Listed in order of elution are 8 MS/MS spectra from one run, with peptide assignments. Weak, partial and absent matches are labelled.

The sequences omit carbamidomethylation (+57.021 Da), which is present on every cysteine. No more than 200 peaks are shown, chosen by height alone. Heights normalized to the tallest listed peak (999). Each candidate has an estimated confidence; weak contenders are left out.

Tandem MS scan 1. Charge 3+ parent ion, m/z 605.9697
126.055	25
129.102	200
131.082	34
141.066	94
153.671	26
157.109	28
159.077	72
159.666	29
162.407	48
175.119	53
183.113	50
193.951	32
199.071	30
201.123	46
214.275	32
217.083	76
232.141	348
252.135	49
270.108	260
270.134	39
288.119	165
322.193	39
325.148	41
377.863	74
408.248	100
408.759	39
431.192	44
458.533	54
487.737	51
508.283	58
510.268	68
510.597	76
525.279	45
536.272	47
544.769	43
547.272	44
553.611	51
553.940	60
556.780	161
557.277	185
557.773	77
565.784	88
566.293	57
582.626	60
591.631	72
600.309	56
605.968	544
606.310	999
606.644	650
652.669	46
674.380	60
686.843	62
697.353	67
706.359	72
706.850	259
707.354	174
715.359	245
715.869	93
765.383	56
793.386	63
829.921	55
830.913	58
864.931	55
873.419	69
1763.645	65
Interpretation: ASEVAIDIRDNERN[Deamidated]GR (99%)
Molecular formula: C72H122N26O29
Monoisotopic mass: 1814.8871 Da
Bond coverage: 8 of 15
Protein's organism: Salmo salar
Precursor neutral mass: 1814.887 Da
Fragment annotation: {"131.082": "a2", "141.066": "b2-H2O", "157.109": "y1-H2O", "159.077": "b2", "175.119": "y1", "199.071": "int SE-H2O", "217.083": "int SE", "232.141": "y2", "252.135": "y4²⁺", "270.108": "b3-H2O", "288.119": "b3", "431.192": "y7²⁺", "510.268": "y13³⁺", "510.597": "y13³⁺ iso1", "556.780": "y9-H2O²⁺", "557.277": "y9-NH3²⁺", "557.773": "y9-NH3²⁺ iso1", "565.784": "y9²⁺", "605.968": "parent³⁺", "706.359": "y12-H2O²⁺", "706.850": "y12-NH3²⁺", "707.354": "y12-NH3²⁺ iso1", "715.359": "y12²⁺"}

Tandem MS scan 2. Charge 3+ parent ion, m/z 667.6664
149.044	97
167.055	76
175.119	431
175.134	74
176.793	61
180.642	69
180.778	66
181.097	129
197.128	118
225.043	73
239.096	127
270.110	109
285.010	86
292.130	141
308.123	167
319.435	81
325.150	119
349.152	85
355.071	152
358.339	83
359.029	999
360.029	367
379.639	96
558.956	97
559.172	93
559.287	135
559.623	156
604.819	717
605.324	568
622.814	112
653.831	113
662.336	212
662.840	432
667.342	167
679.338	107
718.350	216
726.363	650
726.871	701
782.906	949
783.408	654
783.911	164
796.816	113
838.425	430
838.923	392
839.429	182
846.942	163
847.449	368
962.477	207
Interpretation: SGYQLQDTKAYGDRIER via the M+1 peak (90%)
Molecular formula: C85H134N26O30
Monoisotopic mass: 1998.9759 Da
Bond coverage: 6 of 16
Protein's organism: Salmo salar
Precursor neutral mass: 1999.977 Da (M+1 peak)
Fragment annotation: {"175.119": "y1", "292.130": "int YQ", "308.123": "b3", "349.152": "int GYQ", "604.819": "y10²⁺", "605.324": "y10²⁺ iso1", "653.831": "y11-NH3²⁺", "662.336": "y11²⁺", "662.840": "y11²⁺ iso1", "726.363": "y12²⁺", "726.871": "y12²⁺ iso1", "782.906": "y13²⁺", "783.408": "y13²⁺ iso1", "783.911": "y13²⁺ iso2", "838.425": "y14-NH3²⁺", "838.923": "y14-NH3²⁺ iso1", "839.429": "y14-NH3²⁺ iso2", "846.942": "y14²⁺", "847.449": "y14²⁺ iso1", "962.477": "y8-NH3"}

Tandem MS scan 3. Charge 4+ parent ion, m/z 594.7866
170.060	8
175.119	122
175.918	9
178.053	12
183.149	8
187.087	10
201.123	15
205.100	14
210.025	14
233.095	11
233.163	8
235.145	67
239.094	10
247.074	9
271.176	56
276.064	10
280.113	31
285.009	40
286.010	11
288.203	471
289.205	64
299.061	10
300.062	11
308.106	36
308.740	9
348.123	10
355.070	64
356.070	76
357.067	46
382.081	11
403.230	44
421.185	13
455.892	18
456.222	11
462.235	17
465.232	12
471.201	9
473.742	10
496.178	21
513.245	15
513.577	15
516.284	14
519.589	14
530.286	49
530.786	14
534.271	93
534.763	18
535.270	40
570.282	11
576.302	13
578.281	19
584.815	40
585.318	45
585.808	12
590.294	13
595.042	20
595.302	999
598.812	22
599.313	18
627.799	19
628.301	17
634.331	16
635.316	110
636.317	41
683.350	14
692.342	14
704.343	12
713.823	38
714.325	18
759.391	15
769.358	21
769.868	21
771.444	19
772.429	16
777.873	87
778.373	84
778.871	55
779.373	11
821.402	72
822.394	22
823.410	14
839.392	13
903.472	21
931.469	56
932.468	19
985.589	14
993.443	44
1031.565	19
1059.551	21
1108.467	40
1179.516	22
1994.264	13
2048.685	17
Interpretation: KCSVIRDSLHADGDWTMDIR via the M+1 peak (99%)
Molecular formula: C99H159N31O33S2
Monoisotopic mass: 2374.1158 Da
Bond coverage: 11 of 19
Protein's organism: Salmo salar
Precursor neutral mass: 2375.117 Da (M+1 peak)
Fragment annotation: {"175.119": "y1", "201.123": "int SL", "205.100": "int TM-CO", "233.095": "int TM", "247.074": "int MD", "271.176": "y2-NH3", "288.203": "y2", "289.205": "y2 iso1", "348.123": "int TMD", "403.230": "y3", "465.232": "b8-NH3²⁺", "473.742": "b8²⁺", "530.286": "b9²⁺", "530.786": "b9²⁺ iso1", "534.271": "y4", "535.270": "y4 iso1", "590.294": "b10-NH3²⁺", "598.812": "b10²⁺", "599.313": "b10²⁺ iso1", "634.331": "b11²⁺", "635.316": "y5", "636.317": "y5 iso1", "769.358": "b14-NH3²⁺", "777.873": "b14²⁺", "778.373": "b14²⁺ iso1", "778.871": "b14²⁺ iso2", "779.373": "b14²⁺ iso3", "821.402": "y6", "993.443": "y8", "1031.565": "a9", "1059.551": "b9", "1108.467": "y9", "1179.516": "y10"}

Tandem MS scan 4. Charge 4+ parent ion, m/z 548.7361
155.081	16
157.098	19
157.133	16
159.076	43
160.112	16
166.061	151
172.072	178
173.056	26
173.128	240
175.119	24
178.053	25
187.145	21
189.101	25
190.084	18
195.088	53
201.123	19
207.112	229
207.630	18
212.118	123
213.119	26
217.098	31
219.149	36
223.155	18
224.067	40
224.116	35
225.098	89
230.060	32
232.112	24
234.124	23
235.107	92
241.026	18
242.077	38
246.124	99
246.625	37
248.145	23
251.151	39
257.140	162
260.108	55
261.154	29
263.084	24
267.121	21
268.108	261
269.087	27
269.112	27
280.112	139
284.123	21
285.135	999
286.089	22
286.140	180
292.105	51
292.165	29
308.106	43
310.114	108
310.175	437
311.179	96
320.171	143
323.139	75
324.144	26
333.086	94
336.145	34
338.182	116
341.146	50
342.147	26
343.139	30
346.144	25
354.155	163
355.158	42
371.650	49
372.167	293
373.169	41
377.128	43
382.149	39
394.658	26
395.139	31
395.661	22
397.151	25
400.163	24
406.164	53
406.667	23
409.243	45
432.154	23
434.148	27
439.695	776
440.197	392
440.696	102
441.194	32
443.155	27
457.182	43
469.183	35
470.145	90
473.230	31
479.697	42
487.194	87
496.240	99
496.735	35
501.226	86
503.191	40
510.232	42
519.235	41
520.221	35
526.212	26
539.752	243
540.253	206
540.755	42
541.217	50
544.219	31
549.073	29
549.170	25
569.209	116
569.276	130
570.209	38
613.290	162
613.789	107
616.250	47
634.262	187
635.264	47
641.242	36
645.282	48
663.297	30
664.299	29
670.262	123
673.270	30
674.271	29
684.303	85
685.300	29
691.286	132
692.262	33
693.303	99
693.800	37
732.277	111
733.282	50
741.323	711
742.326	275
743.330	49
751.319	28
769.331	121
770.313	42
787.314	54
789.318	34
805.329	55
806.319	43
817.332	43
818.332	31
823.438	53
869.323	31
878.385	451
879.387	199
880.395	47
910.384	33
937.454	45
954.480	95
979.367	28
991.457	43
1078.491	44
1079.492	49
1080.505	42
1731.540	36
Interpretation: FHSFDGNCFSLHGDCVYK via the M+2 peak (99%)
Molecular formula: C97H132N26O29S2
Monoisotopic mass: 2188.9095 Da
Bond coverage: 15 of 17
Precursor neutral mass: 2190.915 Da (M+2 peak)
Fragment annotation: {"172.072": "int GN", "173.056": "int DG", "173.128": "int SL-CO", "195.088": "int HG", "201.123": "int SL", "207.112": "int SF-CO", "217.098": "int SF-H2O", "223.155": "int LH-CO", "225.098": "int HS", "232.112": "int CV-CO", "235.107": "int SF", "251.151": "int LH", "257.140": "a2", "260.108": "int CV", "267.121": "b2-H2O", "280.112": "int CF-CO", "285.135": "b2", "286.140": "b2 iso1", "292.165": "y2-H2O", "308.106": "int CF", "310.114": "int HGD", "310.175": "y2", "311.179": "y2 iso1", "320.171": "int SLH-H2O", "333.086": "int GDC", "338.182": "int SLH", "346.144": "b6²⁺", "354.155": "b3-H2O", "355.158": "b3-H2O iso1", "372.167": "b3", "373.169": "b3 iso1", "377.128": "int CFS-H2O", "394.658": "b7-NH3²⁺", "395.139": "int CFS", "409.243": "y3", "432.154": "int GDCV", "439.695": "y7²⁺", "440.197": "y7²⁺ iso1", "440.696": "y7²⁺ iso2", "441.194": "y7²⁺ iso3", "470.145": "int HGDC", "487.194": "int HSFD", "496.240": "y8²⁺", "501.226": "b4-H2O", "519.235": "b4", "539.752": "y9²⁺", "540.253": "y9²⁺ iso1", "540.755": "y9²⁺ iso2", "541.217": "b14³⁺", "569.276": "y4", "613.290": "y10²⁺", "613.789": "y10²⁺ iso1", "616.250": "b5-H2O", "634.262": "b5", "635.264": "b5 iso1", "673.270": "b6-H2O", "674.271": "b6-H2O iso1", "684.303": "y5", "691.286": "b6", "693.303": "y11²⁺", "693.800": "y11²⁺ iso1", "741.323": "y6", "742.326": "y6 iso1", "743.330": "y6 iso2", "770.313": "y13-NH3²⁺", "787.314": "b7-H2O", "805.329": "b7", "878.385": "y7", "879.387": "y7 iso1", "880.395": "y7 iso2", "991.457": "y8", "1078.491": "y9", "1079.492": "y9 iso1", "1080.505": "y9 iso2"}

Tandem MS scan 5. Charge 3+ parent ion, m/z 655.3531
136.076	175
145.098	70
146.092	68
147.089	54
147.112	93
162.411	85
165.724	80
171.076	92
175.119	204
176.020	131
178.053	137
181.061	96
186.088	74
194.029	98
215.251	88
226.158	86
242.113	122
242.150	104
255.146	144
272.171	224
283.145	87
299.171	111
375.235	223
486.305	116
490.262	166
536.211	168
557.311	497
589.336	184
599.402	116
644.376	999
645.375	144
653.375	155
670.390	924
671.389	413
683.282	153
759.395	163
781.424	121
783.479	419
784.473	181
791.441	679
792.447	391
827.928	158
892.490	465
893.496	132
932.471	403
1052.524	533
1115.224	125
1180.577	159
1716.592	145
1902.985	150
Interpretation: GSVKGQIIQCTFSATLPR via the M+1 peak (99%)
Molecular formula: C85H143N25O26S
Monoisotopic mass: 1962.0357 Da
Bond coverage: 10 of 17
Protein's organism: Salmo salar
Precursor neutral mass: 1963.037 Da (M+1 peak)
Fragment annotation: {"175.119": "y1", "186.088": "int GQ", "242.150": "int QI", "255.146": "y2-NH3", "272.171": "y2", "299.171": "int GQI", "486.305": "y4", "557.311": "b6", "644.376": "y6", "645.375": "y6 iso1", "670.390": "b7", "671.389": "b7 iso1", "759.395": "y13-NH3²⁺", "783.479": "b8", "791.441": "y7", "792.447": "y7 iso1", "892.490": "y8", "893.496": "y8 iso1", "1052.524": "y9", "1180.577": "y10"}

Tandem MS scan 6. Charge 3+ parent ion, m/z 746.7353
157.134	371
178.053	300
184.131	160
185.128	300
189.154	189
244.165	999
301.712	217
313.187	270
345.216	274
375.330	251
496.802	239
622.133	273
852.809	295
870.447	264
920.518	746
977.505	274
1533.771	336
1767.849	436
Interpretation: IAQYN[Deamidated]GIKLSGGNPYTTITPK via the M+1 peak (65%); else IAQYNGIKLSGGNPYTTITPK via the M+2 peak (15%); else IAQYNGIKLSGGN[Deamidated]PYTTITPK via the M+1 peak (10%)
A deamidated peptide is hard to tell from a heavier isotope of the unmodified one.
Precursor neutral mass: 2237.184 Da (M+1 peak)
Fragment annotation (first sequence): {"157.134": "a2", "185.128": "b2", "244.165": "y2", "313.187": "b3", "345.216": "y3", "920.518": "y8"}

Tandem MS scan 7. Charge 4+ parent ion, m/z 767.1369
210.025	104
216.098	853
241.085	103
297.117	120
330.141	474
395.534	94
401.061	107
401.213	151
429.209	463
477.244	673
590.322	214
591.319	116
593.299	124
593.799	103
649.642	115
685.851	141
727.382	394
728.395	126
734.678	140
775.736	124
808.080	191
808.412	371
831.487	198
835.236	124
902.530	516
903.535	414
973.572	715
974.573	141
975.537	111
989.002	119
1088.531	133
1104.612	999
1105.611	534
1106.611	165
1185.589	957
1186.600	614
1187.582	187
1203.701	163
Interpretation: VTQGQEPPHLMSLFQGKPMMVHIGGTSR via the M+2 peak (55%); else VTQGQ[Deamidated]EPPHLMSLFQGKPMMVHIGGTSR via the M+1 peak (15%); else VTQ[Deamidated]GQEPPHLMSLFQGKPMMVHIGGTSR via the M+1 peak (10%); else VTQGQEPPHLMSLFQ[Deamidated]GKPMMVHIGGTSR via the M+1 peak (10%)
A deamidated peptide is hard to tell from a heavier isotope of the unmodified one.
Precursor neutral mass: 3064.518 Da (M+2 peak)
Fragment annotation (first sequence): {"216.098": "int GGT", "477.244": "y5", "590.322": "y6", "593.299": "y11²⁺", "593.799": "y11²⁺ iso1", "685.851": "y13²⁺", "727.382": "y7", "989.002": "y18²⁺", "1088.531": "y10", "1185.589": "y11", "1186.600": "y11 iso1"}

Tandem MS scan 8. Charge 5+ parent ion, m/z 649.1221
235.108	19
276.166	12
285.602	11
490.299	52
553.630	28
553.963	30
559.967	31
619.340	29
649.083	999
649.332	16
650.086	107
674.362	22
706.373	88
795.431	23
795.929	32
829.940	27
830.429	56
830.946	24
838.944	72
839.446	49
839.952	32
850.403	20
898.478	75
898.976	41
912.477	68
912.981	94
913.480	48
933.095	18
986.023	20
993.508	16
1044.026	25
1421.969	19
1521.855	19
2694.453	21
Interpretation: RGLSAQHQARIEIESFFDGEDFSETLTR via the M+2 peak (90%)
Molecular formula: C140H215N41O48
Monoisotopic mass: 3238.5643 Da
Bond coverage: 9 of 27
Precursor neutral mass: 3240.574 Da (M+2 peak)
Fragment annotation: {"235.108": "int SF", "276.166": "y2", "490.299": "y4", "619.340": "y5", "674.362": "b12²⁺", "706.373": "y6", "795.431": "b14²⁺", "795.929": "b14²⁺ iso1", "829.940": "b15-H2O²⁺", "830.429": "b15-NH3²⁺", "838.944": "b15²⁺", "839.446": "b15²⁺ iso1", "839.952": "b15²⁺ iso2", "912.477": "b16²⁺", "912.981": "b16²⁺ iso1", "913.480": "b16²⁺ iso2", "986.023": "b17²⁺"}

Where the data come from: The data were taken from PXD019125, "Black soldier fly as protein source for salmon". This one is from Salmo salar. The study tested how diets with graded levels of black soldier fly larvae meal or paste, replacing part of the protein of a fishmeal and plant protein control diet, affect gut health, immune response and the skin mucus proteome of pre-smolt Atlantic salmon. Seven diets (two controls, three larvae meal levels, two larvae paste levels) were fed to triplicate tanks for seven weeks, and skin mucus from three fish per diet was analysed by label-free proteomics. Sample details: material: skin mucus; time: 7 weeks of feeding. Proteolysis: trypsin. Tandem mass spectra were obtained on Q Exactive by means of HCD fragmentation.